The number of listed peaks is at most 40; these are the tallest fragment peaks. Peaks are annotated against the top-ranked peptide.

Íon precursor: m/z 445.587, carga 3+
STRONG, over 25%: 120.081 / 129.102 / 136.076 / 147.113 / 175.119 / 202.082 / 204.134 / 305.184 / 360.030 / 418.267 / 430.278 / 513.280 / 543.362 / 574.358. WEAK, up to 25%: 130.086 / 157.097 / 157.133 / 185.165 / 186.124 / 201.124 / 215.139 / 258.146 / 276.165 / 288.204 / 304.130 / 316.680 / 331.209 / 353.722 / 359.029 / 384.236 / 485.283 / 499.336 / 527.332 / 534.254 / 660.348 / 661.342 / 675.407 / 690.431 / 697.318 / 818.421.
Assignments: 147.113 [y1+ +K], 204.134 [y2+ +G], 305.184 [y3+ +T], 418.267 [y4+ +L], 574.358 [y6+ +GV], 675.407 [y7+ +T], 384.236 [b3+ +IRN], 513.280 [b4+ +E], 660.348 [b5+ +F], 818.421 [b7+ +TG], 129.102 [y1-H2O+], 130.086 [y1-NH3+], 186.124 [y2-H2O+], 201.124 [y4-NH3++], 485.283 [a4+], 157.097 [int GV], 215.139 [int LT], 258.146 [int TGV], 120.081 [F immonium]
Putative peptide: IRNEFTGVLTGK
Match confidence: very high
Calculated mass: 1333.7354 Da
Share of listed intensity explained: 58%
Bonds covered: 9 of 11
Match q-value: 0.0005
Neutral mass: 1333.739 Da
Stretches of unproven order: I1-N3

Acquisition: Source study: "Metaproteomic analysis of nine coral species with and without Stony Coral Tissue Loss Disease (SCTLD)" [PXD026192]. The sample: organism: Pseudodiploria clivosa; material: coral nubbin (tissue with skeleton). Digestion of the proteins employed trypsin. Tandem mass spectra were obtained on Orbitrap Fusion Lumos.